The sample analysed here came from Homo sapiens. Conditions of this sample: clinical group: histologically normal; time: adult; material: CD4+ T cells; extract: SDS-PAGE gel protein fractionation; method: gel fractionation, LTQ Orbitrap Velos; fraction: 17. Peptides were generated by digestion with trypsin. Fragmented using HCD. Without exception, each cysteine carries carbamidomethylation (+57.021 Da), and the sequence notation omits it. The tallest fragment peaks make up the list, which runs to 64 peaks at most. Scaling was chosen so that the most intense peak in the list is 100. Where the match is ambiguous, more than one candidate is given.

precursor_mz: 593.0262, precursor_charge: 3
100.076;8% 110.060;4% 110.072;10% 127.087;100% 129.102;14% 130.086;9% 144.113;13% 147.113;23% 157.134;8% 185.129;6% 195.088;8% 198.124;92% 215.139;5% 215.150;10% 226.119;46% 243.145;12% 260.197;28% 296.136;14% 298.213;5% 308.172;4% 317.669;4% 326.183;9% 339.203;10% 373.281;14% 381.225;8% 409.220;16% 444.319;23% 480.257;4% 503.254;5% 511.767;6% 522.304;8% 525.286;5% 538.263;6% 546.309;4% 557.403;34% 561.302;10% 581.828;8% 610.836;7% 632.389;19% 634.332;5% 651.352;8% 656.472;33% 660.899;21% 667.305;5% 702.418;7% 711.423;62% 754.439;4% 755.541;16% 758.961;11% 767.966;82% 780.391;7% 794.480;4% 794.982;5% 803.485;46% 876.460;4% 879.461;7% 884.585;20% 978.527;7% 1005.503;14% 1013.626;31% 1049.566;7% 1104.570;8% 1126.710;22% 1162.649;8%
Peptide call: [+43.0058]-KALTGHLEEVVLALLK
Estimated probability: 99%
Other possibilities: -
PTMs: carbamylation on the N-terminus | Elemental formula: C81H141N21O23 | Share of listed intensity explained: 73% | Protein: Annexin A1 (ANXA1, P04083) | Residues: 98-113 | Neutral mass: 1776.057 Da | Order not fixed by the main ion series: none
Ion assignments:
110.072,H immonium
129.102,y1-H2O+
130.086,y1-NH3+
144.113,a1+
147.113,y1+
157.134,int(AL-CO)
185.129,int(AL)
195.088,int(GH)
215.139,int(LT)
215.150,a2+
226.119,b2-NH3+
243.145,b2+
260.197,y2+
296.136,int(TGH)
298.213,int(LAL)
308.172,int(GHL)
317.669,b6-NH3++
326.183,b6++
339.203,b3-NH3+
373.281,y3+
409.220,int(LTGH)
444.319,y4+
503.254,b9-NH3++
511.767,b9++
557.403,y5+
561.302,b10++
610.836,b11++
632.389,y11++
634.332,b6-NH3+
651.352,b6+
656.472,y6+
660.899,y12++
702.418,y13-H2O++
711.423,y13++
755.541,y7+
758.961,y14-H2O++
767.966,y14++
794.480,y15-H2O++
794.982,y15-H2O++ isotope
803.485,y15++
876.460,b8-NH3+
884.585,y8+
1005.503,b9-NH3+
1013.626,y9+
1104.570,b10-NH3+
1126.710,y10+